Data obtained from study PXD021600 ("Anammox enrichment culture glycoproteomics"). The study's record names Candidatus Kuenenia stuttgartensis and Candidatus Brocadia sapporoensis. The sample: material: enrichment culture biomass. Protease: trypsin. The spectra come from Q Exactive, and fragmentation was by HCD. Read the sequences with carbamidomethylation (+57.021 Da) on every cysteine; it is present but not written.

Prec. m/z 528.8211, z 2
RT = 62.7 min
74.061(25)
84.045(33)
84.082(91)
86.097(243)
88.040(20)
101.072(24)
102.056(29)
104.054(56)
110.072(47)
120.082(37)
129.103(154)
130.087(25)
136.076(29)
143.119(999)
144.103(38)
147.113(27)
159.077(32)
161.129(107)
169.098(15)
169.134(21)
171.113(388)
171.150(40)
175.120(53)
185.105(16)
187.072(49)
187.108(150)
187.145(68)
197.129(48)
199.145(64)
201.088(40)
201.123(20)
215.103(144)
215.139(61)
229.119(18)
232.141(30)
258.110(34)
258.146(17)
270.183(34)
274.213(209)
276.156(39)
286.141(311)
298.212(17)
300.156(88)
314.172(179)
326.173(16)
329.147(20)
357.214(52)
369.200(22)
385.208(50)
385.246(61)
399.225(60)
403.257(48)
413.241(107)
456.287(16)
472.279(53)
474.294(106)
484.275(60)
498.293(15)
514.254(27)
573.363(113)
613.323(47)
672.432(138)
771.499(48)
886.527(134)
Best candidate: AVDVVVAELK(+14.02) [leaning] or AVDVVVAE(+14.02)LK [doubtful]
The doubt is over which residue is modified.
Peak labels, assuming the first: immonium E-H2O = 84.05, immonium L/I = 86.10, immonium D = 88.04, immonium E = 102.06, a2 = 143.12, y1-NH3 = 144.10, y1 = 161.13, b2 = 171.11, VV-CO internal = 171.15, VD-CO internal = 187.11, VV internal = 199.15, AE internal = 201.09, VD internal = 215.10, a3 = 258.15, VVA internal = 270.18, y2 = 274.21, b3 = 286.14, VVV internal = 298.21, VAE internal = 300.16, VDV internal = 314.17, a4 = 357.21, b4 = 385.21, y3-H2O = 385.25, VVAE internal = 399.23, y3 = 403.26, VDVV internal = 413.24, y4-H2O = 456.29, y4 = 474.29, b5 = 484.28, y5 = 573.36, y6 = 672.43, y7 = 771.50, y8 = 886.53